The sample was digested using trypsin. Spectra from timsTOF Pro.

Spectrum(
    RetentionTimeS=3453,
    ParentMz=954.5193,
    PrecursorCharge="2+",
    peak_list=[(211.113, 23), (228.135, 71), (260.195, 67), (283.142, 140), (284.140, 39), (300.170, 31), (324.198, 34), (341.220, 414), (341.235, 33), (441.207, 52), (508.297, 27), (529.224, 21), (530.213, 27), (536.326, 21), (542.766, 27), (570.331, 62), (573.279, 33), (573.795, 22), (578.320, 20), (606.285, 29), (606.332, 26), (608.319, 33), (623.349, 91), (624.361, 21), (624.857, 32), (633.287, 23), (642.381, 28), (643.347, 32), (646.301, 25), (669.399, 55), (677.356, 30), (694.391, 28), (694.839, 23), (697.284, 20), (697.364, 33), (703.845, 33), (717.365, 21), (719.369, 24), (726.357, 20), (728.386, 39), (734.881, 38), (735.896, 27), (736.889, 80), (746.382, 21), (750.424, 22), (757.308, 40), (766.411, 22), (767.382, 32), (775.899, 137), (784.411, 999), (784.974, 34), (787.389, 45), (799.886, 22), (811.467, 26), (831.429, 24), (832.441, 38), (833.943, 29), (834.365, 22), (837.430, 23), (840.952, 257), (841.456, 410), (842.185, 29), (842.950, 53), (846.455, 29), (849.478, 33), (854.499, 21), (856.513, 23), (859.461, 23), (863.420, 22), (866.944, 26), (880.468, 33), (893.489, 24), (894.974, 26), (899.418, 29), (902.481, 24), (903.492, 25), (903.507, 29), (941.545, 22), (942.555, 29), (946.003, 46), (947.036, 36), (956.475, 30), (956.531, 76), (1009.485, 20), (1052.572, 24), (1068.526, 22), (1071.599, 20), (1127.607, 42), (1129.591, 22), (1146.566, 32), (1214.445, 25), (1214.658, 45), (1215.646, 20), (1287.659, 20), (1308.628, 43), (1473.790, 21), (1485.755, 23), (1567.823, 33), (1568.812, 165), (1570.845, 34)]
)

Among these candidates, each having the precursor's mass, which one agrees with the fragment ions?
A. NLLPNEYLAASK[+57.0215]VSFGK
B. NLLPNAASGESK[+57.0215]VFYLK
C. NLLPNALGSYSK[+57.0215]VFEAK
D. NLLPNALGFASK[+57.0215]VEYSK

Option: B; peptide: NLLPNAASGESK[+57.0215]VFYLK. In terms of matched b and y ions, the counts are 6 for A, 17 for B, 8 for C and 8 for D.

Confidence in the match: 85%
Identified fragments:
b2: 228.135
y2: 260.195
internal PNA: 283.142
b3: 341.220
internal PNAAS: 441.207
y4: 570.331
b6-17: 606.332
b6: 623.349
y11^2: 643.347
y5: 669.399
b7-17: 677.356
b7: 694.391
b14-17^2: 734.881
y13^2: 735.896
y14-17^2: 775.899
y14^2: 784.411
y15-17^2: 832.441
y15^2: 840.952
y15^2 iso1: 841.456
y6: 854.499
y7: 941.545
precursor-17^2: 946.003
y8-18: 1052.572
y9: 1127.607
y10: 1214.658
b14: 1485.755
y14: 1567.823